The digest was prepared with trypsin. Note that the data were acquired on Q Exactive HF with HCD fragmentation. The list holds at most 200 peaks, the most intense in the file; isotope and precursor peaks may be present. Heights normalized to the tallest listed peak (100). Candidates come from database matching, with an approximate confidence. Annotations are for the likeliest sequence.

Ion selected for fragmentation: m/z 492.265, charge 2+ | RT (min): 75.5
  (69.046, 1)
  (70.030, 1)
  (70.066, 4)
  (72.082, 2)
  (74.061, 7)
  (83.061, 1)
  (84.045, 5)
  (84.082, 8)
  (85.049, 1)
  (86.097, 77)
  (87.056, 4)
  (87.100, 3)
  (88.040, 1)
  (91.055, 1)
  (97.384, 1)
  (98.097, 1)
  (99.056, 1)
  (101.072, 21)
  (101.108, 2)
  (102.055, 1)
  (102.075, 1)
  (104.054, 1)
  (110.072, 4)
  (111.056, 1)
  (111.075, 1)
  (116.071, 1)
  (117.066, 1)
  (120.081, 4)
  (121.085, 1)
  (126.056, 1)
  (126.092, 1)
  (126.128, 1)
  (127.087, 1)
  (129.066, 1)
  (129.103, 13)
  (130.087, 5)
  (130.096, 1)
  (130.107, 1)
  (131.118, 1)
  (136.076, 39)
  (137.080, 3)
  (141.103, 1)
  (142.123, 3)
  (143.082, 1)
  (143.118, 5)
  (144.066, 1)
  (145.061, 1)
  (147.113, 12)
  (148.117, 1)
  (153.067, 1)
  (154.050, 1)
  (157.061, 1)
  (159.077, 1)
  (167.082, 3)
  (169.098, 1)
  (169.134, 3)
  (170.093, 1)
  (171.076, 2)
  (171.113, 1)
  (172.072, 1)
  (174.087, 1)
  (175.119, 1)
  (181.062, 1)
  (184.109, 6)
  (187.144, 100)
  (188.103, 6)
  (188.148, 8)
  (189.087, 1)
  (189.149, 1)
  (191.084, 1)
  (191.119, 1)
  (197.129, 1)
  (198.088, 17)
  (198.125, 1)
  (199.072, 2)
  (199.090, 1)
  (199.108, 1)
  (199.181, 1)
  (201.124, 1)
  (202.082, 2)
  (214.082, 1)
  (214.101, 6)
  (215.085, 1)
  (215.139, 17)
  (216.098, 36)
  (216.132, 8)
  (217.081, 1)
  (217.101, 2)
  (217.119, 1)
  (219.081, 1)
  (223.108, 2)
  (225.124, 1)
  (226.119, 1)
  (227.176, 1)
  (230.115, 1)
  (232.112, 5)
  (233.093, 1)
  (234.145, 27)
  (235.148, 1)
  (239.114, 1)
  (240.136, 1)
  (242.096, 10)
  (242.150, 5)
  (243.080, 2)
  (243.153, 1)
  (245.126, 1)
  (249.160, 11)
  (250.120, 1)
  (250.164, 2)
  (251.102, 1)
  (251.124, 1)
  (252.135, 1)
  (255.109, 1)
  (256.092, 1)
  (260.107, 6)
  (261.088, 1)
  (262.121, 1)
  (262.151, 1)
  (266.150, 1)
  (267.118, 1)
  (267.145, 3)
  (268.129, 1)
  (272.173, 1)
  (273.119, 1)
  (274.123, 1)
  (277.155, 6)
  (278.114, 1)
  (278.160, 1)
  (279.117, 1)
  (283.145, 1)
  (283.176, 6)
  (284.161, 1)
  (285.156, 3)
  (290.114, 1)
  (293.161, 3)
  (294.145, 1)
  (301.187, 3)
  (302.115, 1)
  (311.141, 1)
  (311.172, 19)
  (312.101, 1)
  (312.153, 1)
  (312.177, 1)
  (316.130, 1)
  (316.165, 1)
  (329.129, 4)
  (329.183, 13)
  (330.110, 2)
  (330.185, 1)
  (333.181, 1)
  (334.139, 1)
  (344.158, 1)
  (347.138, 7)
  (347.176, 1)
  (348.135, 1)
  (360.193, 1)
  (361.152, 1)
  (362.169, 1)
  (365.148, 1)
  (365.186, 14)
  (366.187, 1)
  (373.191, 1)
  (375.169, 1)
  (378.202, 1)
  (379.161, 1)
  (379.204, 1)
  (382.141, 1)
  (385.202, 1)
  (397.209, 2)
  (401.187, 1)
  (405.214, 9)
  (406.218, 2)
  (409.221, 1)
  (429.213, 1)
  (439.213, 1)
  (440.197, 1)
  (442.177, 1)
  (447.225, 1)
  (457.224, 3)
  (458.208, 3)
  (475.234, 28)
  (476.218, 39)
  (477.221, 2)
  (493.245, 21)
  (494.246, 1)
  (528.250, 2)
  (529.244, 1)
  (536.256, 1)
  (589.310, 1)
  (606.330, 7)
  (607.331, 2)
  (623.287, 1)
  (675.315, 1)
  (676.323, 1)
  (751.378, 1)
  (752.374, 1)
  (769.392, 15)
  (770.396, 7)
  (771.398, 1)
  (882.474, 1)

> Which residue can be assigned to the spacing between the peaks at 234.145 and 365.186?
gap=131.041; residue=methionine (M); residue mass=131.040

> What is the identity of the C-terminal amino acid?
Lysine, i.e. K.

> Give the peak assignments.
y1 = 147.11 | y2 = 234.15 | y3 = 365.19 | y5 = 606.33 | y6 = 769.39 | y6++ = 385.20 | y7 = 882.47 | b2 = 215.14 | b3 = 378.20 | y1-H2O = 129.10 | y1-NH3 = 130.09 | y2-H2O = 216.13 | y2-NH3 = 217.12 | y3-H2O = 347.18 | y4-H2O = 475.23 | y4-NH3 = 476.22 | y6-H2O = 751.38 | b2-H2O = 197.13 | b3-H2O = 360.19 | a1 = 74.06 | a2 = 187.14 | internal MS-CO = 191.08 | internal MS = 219.08 | internal QM-CO = 232.11 | internal LQ = 242.15 | internal LY-CO = 249.16 | internal QM = 260.11 | internal LY = 277.16 | internal QMS-H2O = 329.13 | internal QMS = 347.14 | internal LQM = 373.19 | internal YLQ = 405.21 | internal YLQM = 536.26 | Q-NH3 immonium = 84.05 | K-NH3 immonium = 84.08 | L/I immonium = 86.10 | Q immonium = 101.07 | K immonium = 101.11 | M immonium = 104.05 | Y immonium = 136.08 | Q-NH3 immonium 13C = 85.05 | L/I immonium 13C = 87.10 | Q immonium 13C = 102.08 | y1-H2O 13C = 130.11 | Y immonium 13C = 137.08 | y1 13C = 148.12 | a2 13C = 188.15 | a2 13C2 = 189.15 | y2 13C = 235.15 | internal LQ 13C = 243.15 | internal LY-CO 13C = 250.16 | internal LY 13C = 278.16 | y3 13C = 366.19 | b3 13C = 379.20 | internal YLQ 13C = 406.22 | y4-NH3 13C = 477.22 | y5 13C = 607.33 | y6 13C = 770.40 | y6 13C2 = 771.40

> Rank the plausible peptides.
1. TLYLQMSK, probability 0.95

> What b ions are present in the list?
b2 and b3.

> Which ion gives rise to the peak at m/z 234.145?
Peak at m/z 234.145, assigned y2: the last 2 residues (SK), charge 1+.

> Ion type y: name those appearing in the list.
y1, y2, y3, y5, y6 and y7.

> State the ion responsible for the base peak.
mz=187.144; ion=a2; description=the first 2 residues (TL), charge 1+, minus CO